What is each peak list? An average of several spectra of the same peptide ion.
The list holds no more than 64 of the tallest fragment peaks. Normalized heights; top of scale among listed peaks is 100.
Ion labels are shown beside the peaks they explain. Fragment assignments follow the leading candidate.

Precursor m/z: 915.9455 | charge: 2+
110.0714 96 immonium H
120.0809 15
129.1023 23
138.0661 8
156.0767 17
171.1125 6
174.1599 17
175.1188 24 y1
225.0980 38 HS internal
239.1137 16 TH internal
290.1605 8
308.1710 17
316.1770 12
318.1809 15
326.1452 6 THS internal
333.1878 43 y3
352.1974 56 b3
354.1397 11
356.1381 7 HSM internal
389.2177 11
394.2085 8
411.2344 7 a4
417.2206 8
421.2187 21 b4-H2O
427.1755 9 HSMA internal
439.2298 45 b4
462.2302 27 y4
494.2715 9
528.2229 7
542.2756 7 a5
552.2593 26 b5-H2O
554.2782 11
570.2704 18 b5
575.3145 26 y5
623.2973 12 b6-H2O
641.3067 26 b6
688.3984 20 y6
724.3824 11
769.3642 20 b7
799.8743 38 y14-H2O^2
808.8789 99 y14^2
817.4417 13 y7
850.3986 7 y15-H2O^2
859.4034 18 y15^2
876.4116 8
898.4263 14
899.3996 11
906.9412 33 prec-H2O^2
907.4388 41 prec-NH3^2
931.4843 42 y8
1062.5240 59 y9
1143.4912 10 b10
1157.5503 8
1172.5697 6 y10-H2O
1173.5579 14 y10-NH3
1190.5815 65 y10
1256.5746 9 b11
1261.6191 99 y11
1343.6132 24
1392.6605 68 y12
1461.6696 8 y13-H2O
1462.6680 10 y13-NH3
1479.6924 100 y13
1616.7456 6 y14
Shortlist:
* LTHSMAQMNEIIEGTR (confidence 0.99)
Mods: none | Molecular formula: C75H127N23O26S2 | Monoisotopic mass: 1829.8764 Da | Explained intensity: 82% | Cleavages seen: 14 of 15 | Residues the ladder does not order: G14-T15

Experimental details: Material from Escherichia coli was analysed. Fragmentation = HCD.